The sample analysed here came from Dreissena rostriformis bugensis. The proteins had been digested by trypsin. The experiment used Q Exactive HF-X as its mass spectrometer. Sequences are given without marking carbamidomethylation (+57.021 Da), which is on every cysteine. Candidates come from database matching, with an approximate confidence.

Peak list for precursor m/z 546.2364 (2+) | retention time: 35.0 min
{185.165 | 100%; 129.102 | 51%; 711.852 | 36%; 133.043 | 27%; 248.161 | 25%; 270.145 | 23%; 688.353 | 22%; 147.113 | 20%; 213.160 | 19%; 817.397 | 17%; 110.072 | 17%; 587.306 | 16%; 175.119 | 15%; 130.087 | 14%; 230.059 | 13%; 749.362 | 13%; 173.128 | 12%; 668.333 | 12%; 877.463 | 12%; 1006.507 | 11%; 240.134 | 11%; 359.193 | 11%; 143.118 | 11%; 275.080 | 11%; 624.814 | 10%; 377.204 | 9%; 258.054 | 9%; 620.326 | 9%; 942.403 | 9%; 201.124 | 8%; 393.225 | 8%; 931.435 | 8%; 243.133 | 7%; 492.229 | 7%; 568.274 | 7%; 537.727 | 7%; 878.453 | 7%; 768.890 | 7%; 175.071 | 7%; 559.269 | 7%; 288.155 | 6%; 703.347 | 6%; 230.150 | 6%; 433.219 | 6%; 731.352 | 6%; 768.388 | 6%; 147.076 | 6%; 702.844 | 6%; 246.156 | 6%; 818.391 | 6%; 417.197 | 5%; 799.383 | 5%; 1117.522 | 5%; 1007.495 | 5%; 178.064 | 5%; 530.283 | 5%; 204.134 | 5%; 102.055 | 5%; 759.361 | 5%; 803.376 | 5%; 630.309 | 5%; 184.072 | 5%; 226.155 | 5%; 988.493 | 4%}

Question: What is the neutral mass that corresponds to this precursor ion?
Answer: 1090.458 Da, the result of (m/z minus 1.00728) times 2.

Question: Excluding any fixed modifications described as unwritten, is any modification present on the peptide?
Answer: Modifications to report: none.

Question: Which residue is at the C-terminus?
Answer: Arginine, written R.

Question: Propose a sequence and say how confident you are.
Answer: CNETGHFAR
Confidence: near certain

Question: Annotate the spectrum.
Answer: 102.055: E immonium, 110.072: H immonium, 133.043: a(1), 175.119: y(1), 246.156: y(2), 258.054: b(2)-NH3, 275.080: b(2), 393.225: y(3), 530.283: y(4), 537.727: p-NH3²⁺, 587.306: y(5), 688.353: y(6), 799.383: y(7)-H2O, 817.397: y(7), 931.435: y(8)

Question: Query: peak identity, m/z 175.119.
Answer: m/z 175.119 represents y(1), namely the last residue (R), charge 1+.

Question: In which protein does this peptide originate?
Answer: CCHC-type domain-containing protein (DPMN_179132, A0A9D4EBU8, Dreissena polymorpha), residues 133 to 141.